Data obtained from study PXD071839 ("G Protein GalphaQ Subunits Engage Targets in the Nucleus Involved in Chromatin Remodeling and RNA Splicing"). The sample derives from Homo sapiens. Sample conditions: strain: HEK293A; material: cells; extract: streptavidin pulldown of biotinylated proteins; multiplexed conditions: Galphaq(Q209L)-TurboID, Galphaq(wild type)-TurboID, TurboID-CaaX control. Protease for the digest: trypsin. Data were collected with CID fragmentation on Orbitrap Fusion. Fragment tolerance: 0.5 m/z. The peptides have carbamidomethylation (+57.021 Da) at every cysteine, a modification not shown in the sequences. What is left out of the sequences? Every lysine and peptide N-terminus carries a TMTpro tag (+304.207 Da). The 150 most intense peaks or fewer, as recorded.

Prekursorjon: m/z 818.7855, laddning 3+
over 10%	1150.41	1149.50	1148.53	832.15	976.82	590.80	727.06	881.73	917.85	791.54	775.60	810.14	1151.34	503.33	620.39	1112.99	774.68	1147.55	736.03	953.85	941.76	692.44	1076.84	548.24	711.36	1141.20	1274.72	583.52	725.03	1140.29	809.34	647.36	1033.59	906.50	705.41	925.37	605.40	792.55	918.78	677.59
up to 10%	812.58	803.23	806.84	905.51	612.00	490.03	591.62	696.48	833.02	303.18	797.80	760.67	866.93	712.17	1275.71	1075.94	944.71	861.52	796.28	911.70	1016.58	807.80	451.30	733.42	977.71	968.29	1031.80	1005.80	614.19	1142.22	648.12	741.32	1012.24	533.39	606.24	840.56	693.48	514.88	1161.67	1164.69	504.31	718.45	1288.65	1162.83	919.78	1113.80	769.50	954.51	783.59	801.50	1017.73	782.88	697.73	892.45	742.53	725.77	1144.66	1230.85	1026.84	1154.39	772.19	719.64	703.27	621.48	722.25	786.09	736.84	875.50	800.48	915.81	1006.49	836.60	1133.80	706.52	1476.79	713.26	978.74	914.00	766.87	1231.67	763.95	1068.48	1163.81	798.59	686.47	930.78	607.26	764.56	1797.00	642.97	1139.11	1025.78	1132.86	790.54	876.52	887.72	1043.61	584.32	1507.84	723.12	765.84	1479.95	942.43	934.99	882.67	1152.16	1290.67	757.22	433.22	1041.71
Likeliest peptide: KQISN[Deamidated]LQQSISDAEQR (probable); else KQ[Deamidated]ISNLQQSISDAEQR (unlikely)
Localization is not certain.
Modifications: deamidation on N5
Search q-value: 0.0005
Residues whose order the peaks leave open: K1-I3, S4-N5, S9-I10, S11-D12, A13-E14, Q15-R16
Ions assigned (first sequence):
- 303.18: y2
- 503.33: y4
- 504.31: y4 M+1
- 590.80: b5++
- 647.36: b6++
- 705.41: y6
- 706.52: y6 M+1
- 711.36: b7++
- 775.60: b8++
- 810.14: b9-H2O++
- 905.51: y8
- 976.82: b12++
- 1033.59: y9
- 1076.84: b14++
- 1161.67: y10
- 1274.72: y11
- 1476.79: y13